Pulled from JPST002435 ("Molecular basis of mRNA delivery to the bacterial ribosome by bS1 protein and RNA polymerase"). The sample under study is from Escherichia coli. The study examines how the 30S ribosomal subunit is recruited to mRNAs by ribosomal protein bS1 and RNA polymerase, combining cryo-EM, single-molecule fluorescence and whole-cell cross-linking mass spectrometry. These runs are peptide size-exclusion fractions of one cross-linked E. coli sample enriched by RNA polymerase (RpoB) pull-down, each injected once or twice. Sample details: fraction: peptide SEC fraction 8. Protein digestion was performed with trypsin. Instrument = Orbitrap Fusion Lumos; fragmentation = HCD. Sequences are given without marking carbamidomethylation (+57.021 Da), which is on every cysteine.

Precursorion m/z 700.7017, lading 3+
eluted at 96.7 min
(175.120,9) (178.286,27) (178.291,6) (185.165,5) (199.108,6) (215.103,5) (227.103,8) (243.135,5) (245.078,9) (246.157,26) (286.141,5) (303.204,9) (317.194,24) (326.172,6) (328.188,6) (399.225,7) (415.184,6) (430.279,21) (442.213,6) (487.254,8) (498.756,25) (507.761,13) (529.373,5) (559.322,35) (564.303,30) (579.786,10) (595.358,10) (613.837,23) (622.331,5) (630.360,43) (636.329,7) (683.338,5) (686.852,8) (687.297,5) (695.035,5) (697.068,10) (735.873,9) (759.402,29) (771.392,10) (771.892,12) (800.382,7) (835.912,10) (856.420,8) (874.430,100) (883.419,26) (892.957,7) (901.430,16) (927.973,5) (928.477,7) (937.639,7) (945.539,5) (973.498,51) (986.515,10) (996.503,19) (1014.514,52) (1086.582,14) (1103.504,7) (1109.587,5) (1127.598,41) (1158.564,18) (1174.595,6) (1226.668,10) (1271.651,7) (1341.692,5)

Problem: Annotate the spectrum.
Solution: 175.120 [y_1] | 246.157 [y_2] | 317.194 [y_3] | 430.279 [y_4] | 559.322 [y_5] | 630.360 [y_6] | 759.402 [y_7] | 874.430 [y_8] | 973.498 [y_9] | 487.254 [y_9 2+] | 1086.582 [y_10] | 215.103 [b_2] | 687.297 [b_7] | 800.382 [b_8] | 901.430 [b_9] | 1014.514 [b_10] | 1127.598 [b_11] | 1226.668 [b_12] | 1341.692 [b_13] | 856.420 [y_8-H2O] | 883.419 [b_9-H2O] | 996.503 [b_10-H2O] | 1109.587 [b_11-H2O] | 986.515 [a_10] | 243.135 [internal EL] | 245.078 [internal DE] | 328.188 [internal LVD] | 415.184 [internal VDEA]

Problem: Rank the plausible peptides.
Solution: VN(+0.98)GQTGELTLLVDEAELAAR [fairly high]

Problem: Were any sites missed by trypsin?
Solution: No, none.

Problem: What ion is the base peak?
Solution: That peak, m/z 874.430, is y_8: the last 8 residues (DEAELAAR), charge 1+.

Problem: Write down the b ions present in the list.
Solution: b2, b7, b8, b9, b10, b11, b12 and b13.

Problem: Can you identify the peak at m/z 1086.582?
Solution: m/z 1086.582 is assigned as y_10, that is, the last 10 residues (LVDEAELAAR), charge 1+.